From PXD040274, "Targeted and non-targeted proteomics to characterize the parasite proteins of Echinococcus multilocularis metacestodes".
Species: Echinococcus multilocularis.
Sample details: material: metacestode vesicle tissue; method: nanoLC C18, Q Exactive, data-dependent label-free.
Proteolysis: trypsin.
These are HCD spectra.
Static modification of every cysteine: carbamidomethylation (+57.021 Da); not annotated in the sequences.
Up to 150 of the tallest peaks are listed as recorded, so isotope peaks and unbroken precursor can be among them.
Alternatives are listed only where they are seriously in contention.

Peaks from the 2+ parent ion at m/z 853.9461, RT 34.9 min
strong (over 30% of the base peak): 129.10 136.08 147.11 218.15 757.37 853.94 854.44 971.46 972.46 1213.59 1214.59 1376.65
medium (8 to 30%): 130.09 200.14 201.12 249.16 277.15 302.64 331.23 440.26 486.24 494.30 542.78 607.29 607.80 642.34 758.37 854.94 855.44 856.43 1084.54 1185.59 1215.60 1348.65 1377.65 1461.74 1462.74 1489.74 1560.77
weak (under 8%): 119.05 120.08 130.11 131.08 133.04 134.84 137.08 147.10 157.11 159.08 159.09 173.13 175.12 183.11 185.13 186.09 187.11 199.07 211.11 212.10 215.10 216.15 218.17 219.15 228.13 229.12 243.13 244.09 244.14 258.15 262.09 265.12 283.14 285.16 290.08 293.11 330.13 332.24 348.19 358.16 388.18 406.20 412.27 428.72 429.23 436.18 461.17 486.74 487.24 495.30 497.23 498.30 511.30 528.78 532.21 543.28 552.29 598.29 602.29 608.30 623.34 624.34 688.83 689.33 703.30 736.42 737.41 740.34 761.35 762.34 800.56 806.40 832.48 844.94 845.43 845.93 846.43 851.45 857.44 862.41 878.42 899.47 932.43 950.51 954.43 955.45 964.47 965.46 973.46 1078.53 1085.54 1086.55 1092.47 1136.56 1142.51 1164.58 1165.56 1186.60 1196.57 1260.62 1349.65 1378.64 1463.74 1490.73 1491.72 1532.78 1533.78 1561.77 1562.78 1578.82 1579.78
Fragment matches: 147.11 y1 | 218.15 y2 | 331.23 y3 | 494.30 y4 | 623.34 y5 | 736.42 y6 | 851.45 y7 | 950.51 y8 | 244.14 b2 | 440.26 b4 | 511.30 b5 | 642.34 b6 | 757.37 b7 | 856.43 b8 | 428.72 b8 2+ | 971.46 b9 | 486.24 b9 2+ | 1084.54 b10 | 542.78 b10 2+ | 1213.59 b11 | 607.29 b11 2+ | 1376.65 b12 | 688.83 b12 2+ | 1489.74 b13 | 1560.77 b14 | 129.10 y1-H2O | 130.09 y1-NH3 | 200.14 y2-H2O | 201.12 y2-NH3 | 1532.78 y14-H2O | 740.34 b7-NH3 | 954.43 b9-NH3 | 598.29 b11-H2O 2+ | 216.15 a2 | 1185.59 a11 | 1348.65 a12 | 1461.74 a13 | 844.94 p-H2O 2+ | 845.43 p-NH3 2+ | 853.94 p 2+ | 185.13 internal-LA | 187.11 internal-DV-CO | 215.10 internal-DV | 229.12 internal-DI | 243.13 internal-IE | 249.16 internal-YL-CO | 265.12 internal-EY-CO | 277.15 internal-YL | 293.11 internal-EY | 330.13 internal-DVD | 348.19 internal-YLA | 358.16 internal-DIE | 388.18 internal-IEY-H2O | 406.20 internal-IEY | 461.17 internal-MDVD | 136.08 immonium Y | 130.11 y1-H2O iso1 | 137.08 immonium Y iso1 | 219.15 y2 iso1 | 332.24 y3 iso1 | 429.23 b8 2+ iso1 | 486.74 b9 2+ iso1 | 487.24 b9 2+ iso2 | 495.30 y4 iso1 | 543.28 b10 2+ iso1 | 607.80 b11 2+ iso1 | 608.30 b11 2+ iso2 | 624.34 y5 iso1 | 689.33 b12 2+ iso1 | 758.37 b7 iso1 | 854.44 p 2+ iso1 | 854.94 p 2+ iso2 | 855.44 p 2+ iso3 | 857.44 b8 iso1 | 972.46 b9 iso1 | 973.46 b9 iso2 | 1085.54 b10 iso1 | 1086.55 b10 iso2 | 1186.60 a11 iso1 | 1214.59 b11 iso1 | 1215.60 b11 iso2 | 1349.65 a12 iso1 | 1377.65 b12 iso1 | 1462.74 a13 iso1 | 1463.74 a13 iso2 | 1490.73 b13 iso1 | 1533.78 y14-H2O iso1 | 1561.77 b14 iso1 | 1562.78 b14 iso2
ID: RSPVAMDVDIEYLAK
Confidence: 0.99
Could also be: none
Modifications: none | Monoisotopic mass: 1705.8709 Da | Mass error: +3.9 ppm | Backbone bonds with an ion: 12 of 14 | Organism: Echinococcus multilocularis | Residues whose order the peaks leave open: R1-S2, P3-V4